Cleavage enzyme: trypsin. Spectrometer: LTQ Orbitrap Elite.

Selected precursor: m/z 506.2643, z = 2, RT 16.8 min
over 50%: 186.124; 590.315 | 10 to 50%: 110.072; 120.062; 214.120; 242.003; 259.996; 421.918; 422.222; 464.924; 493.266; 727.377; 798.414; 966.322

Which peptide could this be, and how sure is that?
1. NVAHPASSTK	99%

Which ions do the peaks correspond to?
immonium H	110.072
a(2)	186.124
b(2)	214.120
b(4)	422.222
y(5)	493.266
b(6)	590.315
y(7)	727.377
y(8)	798.414

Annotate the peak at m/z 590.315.
The identity of the m/z 590.315 peak is b(6): the first 6 residues (NVAHPA), charge 1+.

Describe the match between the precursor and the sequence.
Taking 506.2645 as the calculated m/z, the error equals -0.5 ppm.

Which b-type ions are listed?
b2, b4 and b6.